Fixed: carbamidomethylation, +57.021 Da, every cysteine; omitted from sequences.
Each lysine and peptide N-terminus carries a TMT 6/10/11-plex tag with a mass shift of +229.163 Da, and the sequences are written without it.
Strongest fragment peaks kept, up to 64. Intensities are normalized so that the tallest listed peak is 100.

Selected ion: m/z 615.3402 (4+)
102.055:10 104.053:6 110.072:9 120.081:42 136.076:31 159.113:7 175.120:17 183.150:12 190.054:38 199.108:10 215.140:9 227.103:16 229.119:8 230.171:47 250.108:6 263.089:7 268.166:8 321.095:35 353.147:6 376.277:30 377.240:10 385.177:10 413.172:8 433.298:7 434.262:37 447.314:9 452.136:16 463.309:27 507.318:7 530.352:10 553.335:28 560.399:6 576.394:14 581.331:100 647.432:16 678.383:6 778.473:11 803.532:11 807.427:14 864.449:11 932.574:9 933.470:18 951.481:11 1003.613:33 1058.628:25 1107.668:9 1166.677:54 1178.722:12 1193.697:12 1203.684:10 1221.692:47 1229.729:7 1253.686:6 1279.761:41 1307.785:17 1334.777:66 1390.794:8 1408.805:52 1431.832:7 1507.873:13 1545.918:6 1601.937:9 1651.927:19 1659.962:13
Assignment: FGFPEGSVELYAEKVATR
How sure: high
Modifications: only the fixed ones
Elemental formula: C108[13C]8H178N24[15N]2O32
Theoretical neutral mass: 2457.3310 Da
Precursor error: +0.3 ppm
Explained intensity: 54%
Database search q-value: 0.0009
Observed mass: 2457.332 Da
Residues the ladder does not order: K14-T17
Annotated peaks:
ion	m/z
imm E	102.06
imm F	120.08
imm Y	136.08
y1	175.12
internal PE-CO	199.11
internal PE	227.10
internal VE	229.12
intact tag	230.17
b1	377.24
b2	434.26
a3	553.34
b3	581.33
b4	678.38
y5	803.53
b5	807.43
b6	864.45
y6	932.57
b7-H2O	933.47
b7	951.48
y7	1003.61
y8	1166.68
y9	1279.76
y10-H2O	1390.79
y10	1408.81
y11	1507.87
y13	1651.93

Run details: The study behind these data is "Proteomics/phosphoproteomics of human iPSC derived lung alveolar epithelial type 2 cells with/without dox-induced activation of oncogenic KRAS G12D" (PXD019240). In terms of species, the sample is from Homo sapiens. Sample conditions: strain: iPSC line with NKX2-1 GFP and SFTPC tdTomato reporters; material: iPSC-derived alveolar epithelial type 2 cells; genotype: doxycycline-inducible KRAS G12D in AAVS1; extract: whole proteome; tmt mix: doxycycline vs vehicle. Protein cleavage by trypsin. The peptides were measured on Q Exactive HF-X. Charge deconvolution was applied to those fragments whose charge was readable.